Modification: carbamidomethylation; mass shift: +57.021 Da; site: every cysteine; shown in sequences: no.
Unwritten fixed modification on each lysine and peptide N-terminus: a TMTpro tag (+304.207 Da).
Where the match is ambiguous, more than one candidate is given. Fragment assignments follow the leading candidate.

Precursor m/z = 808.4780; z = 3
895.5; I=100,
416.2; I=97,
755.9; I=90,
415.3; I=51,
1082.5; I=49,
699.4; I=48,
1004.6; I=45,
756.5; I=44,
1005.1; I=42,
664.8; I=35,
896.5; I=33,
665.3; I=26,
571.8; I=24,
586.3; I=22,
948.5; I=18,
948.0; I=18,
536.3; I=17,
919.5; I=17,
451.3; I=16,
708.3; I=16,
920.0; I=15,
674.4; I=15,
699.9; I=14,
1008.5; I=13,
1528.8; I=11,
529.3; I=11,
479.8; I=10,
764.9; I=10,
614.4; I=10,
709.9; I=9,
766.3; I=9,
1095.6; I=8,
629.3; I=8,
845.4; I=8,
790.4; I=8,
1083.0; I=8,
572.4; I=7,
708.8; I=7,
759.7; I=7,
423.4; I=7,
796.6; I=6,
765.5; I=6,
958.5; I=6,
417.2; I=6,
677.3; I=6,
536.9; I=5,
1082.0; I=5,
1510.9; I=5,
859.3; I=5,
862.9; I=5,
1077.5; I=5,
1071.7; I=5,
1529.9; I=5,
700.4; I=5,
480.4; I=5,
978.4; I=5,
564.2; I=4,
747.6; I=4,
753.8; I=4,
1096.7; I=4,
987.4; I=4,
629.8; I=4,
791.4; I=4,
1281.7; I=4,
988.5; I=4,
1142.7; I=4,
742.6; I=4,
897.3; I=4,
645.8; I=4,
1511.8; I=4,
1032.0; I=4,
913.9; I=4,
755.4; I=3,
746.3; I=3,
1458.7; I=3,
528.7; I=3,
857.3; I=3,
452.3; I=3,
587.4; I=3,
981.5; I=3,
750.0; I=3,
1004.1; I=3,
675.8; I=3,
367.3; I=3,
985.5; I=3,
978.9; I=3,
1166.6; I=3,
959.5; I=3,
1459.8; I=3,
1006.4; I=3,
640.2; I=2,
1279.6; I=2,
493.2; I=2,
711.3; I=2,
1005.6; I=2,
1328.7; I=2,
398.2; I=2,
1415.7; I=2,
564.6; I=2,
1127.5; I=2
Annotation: y4 = 416.2 | y5 +L = 529.3 | y6 +G = 586.3 | y7 +L = 699.4 | y9 +PV = 895.5 | y10 +L = 1008.5 | y11 +S = 1095.6 | y12 +A = 1166.6 | y13 +D = 1281.7 | y16(2+) +LLA = 790.4 | b5 = 746.3 | b6 +V = 845.4 | b7 +L = 958.5 | b7(2+) = 479.8 | b8 +L = 1071.7 | b8(2+) = 536.3 | b9 +A = 1142.7 | b9(2+) = 571.8 | b10(2+) +D = 629.3 | b11 +A = 1328.7 | b11(2+) = 664.8 | b12 +S = 1415.7 | b12(2+) = 708.3 | b13 +L = 1528.8 | b13(2+) = 764.9 | b16(2+) +PVL = 919.5 | b17(2+) +G = 948.5 | b18(2+) +L = 1004.6 | y4-H2O = 398.2 | b13-H2O = 1510.9 | b13-H2O(2+) = 755.9 | b12-H2O(2+) or b12-NH3(2+) = 699.9 | y4 iso1 = 417.2 | y6 iso1 = 587.4 | y9 iso1 = 896.5 | b7 iso1 = 959.5 | y11 iso1 = 1096.7 | b13-H2O iso1 = 1511.8 | b13 iso1 = 1529.9
Top candidate: AVVDGVLLADASLPVLGLPGSR, probability 99%
Elemental formula: C103[13C]7H188N26[15N]2O32
Matched intensity: 59%
Species: Streptomyces formicae
Measured neutral mass: 2422.412 Da
Order taken from the database: A1-G5, P14-V15, P19-R22

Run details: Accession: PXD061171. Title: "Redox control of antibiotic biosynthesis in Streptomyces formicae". Sample from Streptomyces formicae. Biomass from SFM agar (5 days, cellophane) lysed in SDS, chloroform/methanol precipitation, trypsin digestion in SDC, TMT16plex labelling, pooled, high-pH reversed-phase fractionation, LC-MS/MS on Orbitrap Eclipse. Experimental condition: material: whole-cell biomass; medium: SFM agar; time: 5 days growth. The proteins had been digested by trypsin. Precursors were fragmented using CID; instrument: Orbitrap Eclipse. Fragment tolerance: 0.5 m/z.